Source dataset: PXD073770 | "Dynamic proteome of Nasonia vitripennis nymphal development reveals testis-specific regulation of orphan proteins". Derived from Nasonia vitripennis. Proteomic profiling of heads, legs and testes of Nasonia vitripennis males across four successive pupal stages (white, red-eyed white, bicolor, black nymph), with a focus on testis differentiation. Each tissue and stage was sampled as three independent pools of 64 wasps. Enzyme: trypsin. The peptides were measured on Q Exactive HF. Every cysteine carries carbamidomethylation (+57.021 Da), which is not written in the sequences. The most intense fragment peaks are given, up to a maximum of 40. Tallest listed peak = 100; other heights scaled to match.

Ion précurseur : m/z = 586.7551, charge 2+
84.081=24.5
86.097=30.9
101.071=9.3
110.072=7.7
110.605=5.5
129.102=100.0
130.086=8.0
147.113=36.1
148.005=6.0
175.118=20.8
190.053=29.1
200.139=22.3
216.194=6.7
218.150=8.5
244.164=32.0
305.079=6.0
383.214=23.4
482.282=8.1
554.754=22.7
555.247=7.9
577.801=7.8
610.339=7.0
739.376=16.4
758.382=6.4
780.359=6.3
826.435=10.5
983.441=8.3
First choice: [Acetyl]-M[Oxidation]DEEQVAHR
ID confidence: 99%
Monoisotopic mass: 1171.4928 Da
Precursor error: +2.4 ppm
Bond coverage: 7 of 8
Taxon: Nasonia vitripennis
Measured neutral mass: 1171.496 Da
Ion assignments: 175.12 is y1, 383.21 is y3, 482.28 is y4, 610.34 is y5, 739.38 is y6, 190.05 is b1, 305.08 is b2, 554.75 is precursor-CH4SO 2+, 101.07 is Imm-Q, 110.07 is Imm-H